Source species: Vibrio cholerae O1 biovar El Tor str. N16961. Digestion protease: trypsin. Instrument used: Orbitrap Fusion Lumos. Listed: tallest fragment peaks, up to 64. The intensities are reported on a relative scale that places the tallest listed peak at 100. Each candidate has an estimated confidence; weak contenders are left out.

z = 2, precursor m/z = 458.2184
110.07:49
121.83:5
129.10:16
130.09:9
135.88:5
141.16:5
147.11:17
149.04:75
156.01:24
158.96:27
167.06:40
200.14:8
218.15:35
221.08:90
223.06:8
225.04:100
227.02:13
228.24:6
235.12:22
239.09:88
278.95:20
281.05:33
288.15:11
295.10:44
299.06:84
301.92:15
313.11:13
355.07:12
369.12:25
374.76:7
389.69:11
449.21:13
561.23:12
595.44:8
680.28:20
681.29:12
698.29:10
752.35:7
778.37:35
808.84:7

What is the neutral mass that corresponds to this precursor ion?
It comes to 914.422 Da, via (m/z − 1.00728) × 2.

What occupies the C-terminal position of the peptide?
Residue: lysine (K).

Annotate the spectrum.
- 110.07: imm(H)
- 129.10: y1-H2O
- 130.09: y1-NH3
- 147.11: y1
- 200.14: y2-H2O
- 218.15: y2
- 235.12: b2
- 288.15: b3-H2O
- 389.69: y7++
- 449.21: precursor-H2O++
- 561.23: PANYD internal
- 680.28: b6-H2O
- 698.29: b6
- 778.37: y7

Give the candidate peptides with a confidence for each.
- HPANYDAK [confident]

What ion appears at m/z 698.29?
What appears at m/z 698.29 is b6, namely the first 6 residues (HPANYD), charge 1+.

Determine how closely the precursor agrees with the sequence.
Taking 458.2196 as the calculated m/z, the error equals -2.6 ppm.

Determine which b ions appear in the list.
b2 and b6.

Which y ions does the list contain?
y1, y2 and y7.